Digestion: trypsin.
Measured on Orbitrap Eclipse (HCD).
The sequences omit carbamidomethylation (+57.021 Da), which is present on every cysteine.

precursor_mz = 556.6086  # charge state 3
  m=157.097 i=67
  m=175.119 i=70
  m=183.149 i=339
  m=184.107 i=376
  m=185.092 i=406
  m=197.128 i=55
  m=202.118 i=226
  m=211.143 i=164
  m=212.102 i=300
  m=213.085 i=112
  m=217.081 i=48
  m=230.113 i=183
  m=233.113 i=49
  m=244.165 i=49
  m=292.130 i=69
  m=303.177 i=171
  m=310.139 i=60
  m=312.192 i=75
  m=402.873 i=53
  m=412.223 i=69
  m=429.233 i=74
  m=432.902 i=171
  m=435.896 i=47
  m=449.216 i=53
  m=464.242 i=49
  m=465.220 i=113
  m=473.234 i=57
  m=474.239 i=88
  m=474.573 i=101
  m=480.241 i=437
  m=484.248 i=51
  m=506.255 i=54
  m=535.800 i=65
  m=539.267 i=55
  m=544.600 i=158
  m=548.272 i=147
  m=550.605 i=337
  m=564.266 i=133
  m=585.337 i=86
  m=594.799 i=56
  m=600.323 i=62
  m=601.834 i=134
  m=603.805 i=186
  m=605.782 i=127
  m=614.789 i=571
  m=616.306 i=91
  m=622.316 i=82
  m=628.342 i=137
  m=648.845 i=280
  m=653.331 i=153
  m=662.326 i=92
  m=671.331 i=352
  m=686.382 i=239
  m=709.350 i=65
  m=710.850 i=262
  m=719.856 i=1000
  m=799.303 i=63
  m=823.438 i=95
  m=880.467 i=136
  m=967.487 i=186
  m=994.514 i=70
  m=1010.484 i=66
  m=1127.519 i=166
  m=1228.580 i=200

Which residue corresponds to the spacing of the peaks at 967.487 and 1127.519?
Measured gap 160.032 versus residue mass 160.031: a match to cysteine (C) with carbamidomethylation.

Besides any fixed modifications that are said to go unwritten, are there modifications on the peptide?
No, none to report.

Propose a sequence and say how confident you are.
QTPLTCSGHTRPVVD - 99%

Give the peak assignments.
233.11: y2
429.23: y4
585.34: y5
686.38: y6
823.44: y7
412.22: y7++
880.47: y8
967.49: y9
484.25: y9++
1127.52: y10
564.27: y10++
1228.58: y11
614.79: y11++
671.33: y12++
719.86: y13++
480.24: y13+++
230.11: b2
605.78: y11-H2O++
662.33: y12-H2O++
710.85: y13-H2O++
212.10: b2-H2O
213.09: b2-NH3
310.14: b3-NH3
709.35: b13-H2O++
202.12: a2
550.61: parent-H2O+++
183.15: internal-PL-CO
197.13: internal-PV
211.14: internal-PL
312.19: internal-TPL